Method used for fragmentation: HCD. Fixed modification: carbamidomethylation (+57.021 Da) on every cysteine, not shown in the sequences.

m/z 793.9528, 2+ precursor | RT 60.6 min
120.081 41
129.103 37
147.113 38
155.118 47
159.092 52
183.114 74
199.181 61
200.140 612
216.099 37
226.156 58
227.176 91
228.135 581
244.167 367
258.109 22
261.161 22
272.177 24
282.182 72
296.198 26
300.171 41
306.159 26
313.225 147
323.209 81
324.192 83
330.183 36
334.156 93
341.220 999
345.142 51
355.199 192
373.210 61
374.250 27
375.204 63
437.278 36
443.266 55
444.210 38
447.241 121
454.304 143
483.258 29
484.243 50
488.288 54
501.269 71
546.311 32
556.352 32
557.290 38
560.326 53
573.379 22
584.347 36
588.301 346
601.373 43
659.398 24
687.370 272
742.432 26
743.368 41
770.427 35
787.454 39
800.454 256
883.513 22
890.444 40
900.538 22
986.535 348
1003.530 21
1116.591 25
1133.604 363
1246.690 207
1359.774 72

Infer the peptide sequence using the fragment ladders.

Precursor m/z 793.9528 at 2+ works out to 1585.891 Da neutral mass.

y series | from C-terminus | start H2O + H+ (19.018):
y1 147.113: +128.095 = K
y2 244.167: +97.054 = P
y3 373.210: +129.043 = E
y4 501.269: +128.059 = Q
y5 588.301: +87.032 = S
y6 687.370: +99.069 = V
y7 800.454: +113.084 = L/I
y8 986.535: +186.081 = W
y9 1133.604: +147.069 = F
y10 1246.690: +113.086 = L/I
y11 1359.774: +113.084 = L/I
End of the y ladder to MH+: 227.12 = maybe A + R, or L/I + N, or Q + V; order not shown

b ladder, starting at 1.007 for a proton, read from the N-terminus:
b2 228.135: +227.128 = maybe A + R, or L/I + N, or Q + V; order not shown
b3 341.220: +113.085 = L/I
b4 454.304: +113.084 = L/I
b5 601.373: +147.069 = F
b6 787.454: +186.081 = W
b7 900.538: +113.084 = L/I

From these steps alone: [227.128]LLFWLVSQEPK. L is written for L/I.

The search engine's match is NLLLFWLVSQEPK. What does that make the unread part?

NL accounts for the 227.128 gap (calc. 227.127).
Whole peptide: calculated 1585.887 Da, measured 1585.891.

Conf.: high
Peak annotations:
147.113 y1
244.167 y2
373.210 y3
501.269 y4
588.301 y5
687.370 y6
800.454 y7
986.535 y8
1133.604 y9
1246.690 y10
1359.774 y11
228.135 b2
341.220 b3
454.304 b4
601.373 b5
787.454 b6
900.538 b7
129.103 y1-18
226.156 y2-18
355.199 y3-18
483.258 y4-18
484.243 y4-17
323.209 b3-18
324.192 b3-17
437.278 b4-17
584.347 b5-17
770.427 b6-17
883.513 b7-17
200.140 a2
313.225 a3
573.379 a5
199.181 internal LL-28
216.099 internal SQ
227.176 internal LL
258.109 internal QE
261.161 internal LF
272.177 internal WL-28
300.171 internal WL
306.159 internal FW-28
334.156 internal FW
345.142 internal SQE
444.210 internal VSQE
447.241 internal LFW
546.311 internal FWLV
560.326 internal LLFW
120.081 F immonium
159.092 W immonium